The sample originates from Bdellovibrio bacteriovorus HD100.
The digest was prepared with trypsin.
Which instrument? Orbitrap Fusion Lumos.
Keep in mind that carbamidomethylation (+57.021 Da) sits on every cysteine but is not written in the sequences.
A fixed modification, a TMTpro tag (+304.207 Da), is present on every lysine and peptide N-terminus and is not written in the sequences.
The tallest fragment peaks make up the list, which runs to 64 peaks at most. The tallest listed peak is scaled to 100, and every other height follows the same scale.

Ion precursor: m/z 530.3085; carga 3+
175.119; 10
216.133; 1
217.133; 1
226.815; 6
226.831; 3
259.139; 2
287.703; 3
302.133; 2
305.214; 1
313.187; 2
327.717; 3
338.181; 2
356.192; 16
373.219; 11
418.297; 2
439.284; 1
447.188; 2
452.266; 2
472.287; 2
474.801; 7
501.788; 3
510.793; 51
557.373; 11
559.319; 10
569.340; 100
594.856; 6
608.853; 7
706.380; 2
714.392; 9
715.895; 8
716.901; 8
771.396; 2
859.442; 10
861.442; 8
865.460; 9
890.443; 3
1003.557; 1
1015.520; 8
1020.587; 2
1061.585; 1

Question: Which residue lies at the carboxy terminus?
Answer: Residue: arginine (R).

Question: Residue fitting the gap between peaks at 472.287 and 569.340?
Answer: The gap comes to 97.053. The residue that fits is proline (P), residue mass 97.053.

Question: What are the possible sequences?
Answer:
* LRPFSDPVPTR: 0.99

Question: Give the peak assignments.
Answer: y_5 (569.340), b_6^2 (510.793), y_3-17 (356.192), b_2-17 (557.373), y_3 (373.219), y_1 (175.119), b_7^2 (559.319), y_9 (1015.520), b_8^2 (608.853), b_2^2 (287.703), b_3-17^2 (327.717), b_6-18^2 (501.788), y_2-17 (259.139), int. PFSD (447.188), y_7 (771.396), b_1 (418.297), y_4 (472.287), b_6 (1020.587), b_6-17 (1003.557), intact tag (305.214)

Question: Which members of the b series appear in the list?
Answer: b1, b2, b6, b7 and b8.